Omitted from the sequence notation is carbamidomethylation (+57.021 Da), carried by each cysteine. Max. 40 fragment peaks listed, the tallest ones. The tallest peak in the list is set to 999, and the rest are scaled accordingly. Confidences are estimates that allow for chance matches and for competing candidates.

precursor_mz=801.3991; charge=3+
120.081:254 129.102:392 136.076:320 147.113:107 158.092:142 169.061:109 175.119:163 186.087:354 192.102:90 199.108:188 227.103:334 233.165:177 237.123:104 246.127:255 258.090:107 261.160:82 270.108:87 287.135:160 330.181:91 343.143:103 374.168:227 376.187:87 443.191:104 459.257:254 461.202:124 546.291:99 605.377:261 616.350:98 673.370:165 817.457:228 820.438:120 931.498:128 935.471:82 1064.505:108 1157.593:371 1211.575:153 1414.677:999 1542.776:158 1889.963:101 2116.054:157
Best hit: NATPEFSLKPCPENPDFAVLR
Posterior probability: 99%
Modifications: only the fixed ones; Formula: C107H164N28O33S; Calculated mass: 2401.1736 Da; Mass error: +0.8 ppm; Cleavages seen: 10 of 20; Neutral mass: 2401.175 Da; Residues whose order the peaks leave open: N1-A2, P4-E5, F6-L8, P10-C11, P12-E13, P15-D16, F17-L20
Identified fragments:
  175.119 y(1)+
  605.377 y(5)+
  817.457 y(7)+
  931.498 y(8)+
  1157.593 y(10)+
  1414.677 y(12)+
  1542.776 y(13)+
  1889.963 y(16)+
  2116.054 y(18)+
  186.087 b(2)+
  287.135 b(3)+
  169.061 b(2)-NH3+
  270.108 b(3)-NH3+
  158.092 a(2)+
  199.108 internal-TP
  227.103 internal-PE
  258.090 internal-PC
  461.202 internal-PEFS
  120.081 immonium F

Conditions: The study covers Spodoptera frugiperda and Trichoplusia ni. Proteolysis: trypsin. Multiply charged fragments may be listed at their singly charged m/z, since the data were charge-deconvoluted.